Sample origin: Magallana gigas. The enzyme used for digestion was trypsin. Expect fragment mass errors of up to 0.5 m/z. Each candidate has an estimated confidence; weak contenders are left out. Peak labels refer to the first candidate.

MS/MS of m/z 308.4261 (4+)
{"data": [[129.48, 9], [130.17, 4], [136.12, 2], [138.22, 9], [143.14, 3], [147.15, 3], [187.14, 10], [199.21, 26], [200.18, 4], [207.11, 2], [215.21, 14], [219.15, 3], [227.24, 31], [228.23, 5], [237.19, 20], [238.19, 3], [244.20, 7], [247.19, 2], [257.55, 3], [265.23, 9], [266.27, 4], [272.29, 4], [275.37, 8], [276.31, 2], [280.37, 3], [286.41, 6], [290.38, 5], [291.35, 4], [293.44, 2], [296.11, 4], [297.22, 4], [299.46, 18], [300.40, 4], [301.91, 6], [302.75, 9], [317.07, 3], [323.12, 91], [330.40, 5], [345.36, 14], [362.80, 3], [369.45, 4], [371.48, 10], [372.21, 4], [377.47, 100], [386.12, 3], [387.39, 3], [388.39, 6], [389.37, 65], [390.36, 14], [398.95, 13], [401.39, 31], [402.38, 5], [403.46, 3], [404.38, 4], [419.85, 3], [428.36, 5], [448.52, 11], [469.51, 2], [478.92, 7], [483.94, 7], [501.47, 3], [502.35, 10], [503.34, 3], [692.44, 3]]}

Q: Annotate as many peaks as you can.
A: 147.15 (y1), 275.37 (y2), 138.22 (y2 2+), 398.95 (y7 2+), 448.52 (y8 2+), 299.46 (y8 3+), 323.12 (y9 3+), 377.47 (y10 3+), 265.23 (b2), 237.19 (a2), 136.12 (imm(Y))

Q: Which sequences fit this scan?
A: TYAVHGVLDKK (prob. 99%)

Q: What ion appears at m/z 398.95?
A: It is y7 2+ at m/z 398.95: the last 7 residues (HGVLDKK), charge 2+.

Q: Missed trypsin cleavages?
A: missed=1; after K10.

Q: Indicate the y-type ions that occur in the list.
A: y1, y2, y7, y8, y9 and y10.